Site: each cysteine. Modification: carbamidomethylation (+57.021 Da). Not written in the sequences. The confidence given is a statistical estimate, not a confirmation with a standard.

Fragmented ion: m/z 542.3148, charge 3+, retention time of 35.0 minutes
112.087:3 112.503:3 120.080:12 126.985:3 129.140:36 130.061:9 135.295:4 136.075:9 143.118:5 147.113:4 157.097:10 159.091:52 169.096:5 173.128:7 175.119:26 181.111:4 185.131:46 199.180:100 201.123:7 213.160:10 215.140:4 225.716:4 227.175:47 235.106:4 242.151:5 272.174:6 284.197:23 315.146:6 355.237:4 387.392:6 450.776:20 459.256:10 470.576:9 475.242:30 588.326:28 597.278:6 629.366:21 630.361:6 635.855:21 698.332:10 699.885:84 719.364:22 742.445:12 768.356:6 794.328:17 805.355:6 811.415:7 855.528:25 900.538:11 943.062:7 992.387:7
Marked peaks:
* 175.119 = y1
* 272.174 = y2
* 900.538 = y7
* 450.776 = y7^2
* 635.855 = y10^2
* 699.885 = y12^2
* 227.175 = b2
* 284.197 = b3
* 355.237 = b4
* 199.180 = a2
* 213.160 = int VL
* 242.151 = int IGA
* 315.146 = int GAW
* 112.087 = imm. R-17
* 136.075 = imm. Y
* 159.091 = imm. W
Peptide call: LIGAWPSPYVLRPR
Assignment confidence: highly likely
Formula: C78H121N21O17; Precursor mass error: -1.5 ppm; Explained intensity: 52%; Backbone bonds with an ion: 6 of 13; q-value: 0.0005; Neutral mass: 1623.923 Da

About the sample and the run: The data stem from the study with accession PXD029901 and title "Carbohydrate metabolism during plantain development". The sample comes from Musa AAB Group. Recorded for this sample: material: fruit pulp; extract: phenol extraction, ammonium acetate precipitation, tryptic digest. Enzyme: trypsin. The instrument used was Q Exactive.